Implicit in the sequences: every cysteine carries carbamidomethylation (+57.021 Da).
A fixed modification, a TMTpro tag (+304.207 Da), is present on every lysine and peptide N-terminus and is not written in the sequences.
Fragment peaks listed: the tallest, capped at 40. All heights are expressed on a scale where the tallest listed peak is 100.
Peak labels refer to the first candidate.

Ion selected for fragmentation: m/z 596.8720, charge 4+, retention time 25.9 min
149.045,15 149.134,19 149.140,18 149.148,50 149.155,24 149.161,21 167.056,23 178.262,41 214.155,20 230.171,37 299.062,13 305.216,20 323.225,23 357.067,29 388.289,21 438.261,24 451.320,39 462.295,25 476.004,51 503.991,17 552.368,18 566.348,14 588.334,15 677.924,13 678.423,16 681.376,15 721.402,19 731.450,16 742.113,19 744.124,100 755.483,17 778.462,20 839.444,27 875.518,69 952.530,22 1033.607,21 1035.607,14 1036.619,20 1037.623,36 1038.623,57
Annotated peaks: 451.32 y1 +K; 552.37 y2 +T; 778.46 y4 +PE; 875.52 y5 +P; 438.26 y5 2+; 731.45 y8 2+ +PGK; 462.30 b3 2+ +GKE; 755.48 b6 2+ +PGK; 503.99 b6 3+; 305.22 intact tag
Peptide: GKEPGKPPETK
Assignment confidence: 99%
Alternatives: none
Mods: only the fixed ones | Calculated monoisotopic mass: 2383.4581 Da | Backbone bonds with an ion: 5 of 10 | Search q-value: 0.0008 | Source protein: Triadin (Trdn, E9Q9K5) | Position in protein: 344-354 | Species: Mus musculus | Measured neutral mass: 2383.459 Da

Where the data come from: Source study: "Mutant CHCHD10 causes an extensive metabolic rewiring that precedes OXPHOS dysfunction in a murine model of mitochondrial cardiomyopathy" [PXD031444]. The sample was prepared from Mus musculus. Proteins were proteolysed with trypsin. Acquisition details: instrument Orbitrap Fusion Lumos, fragmentation HCD.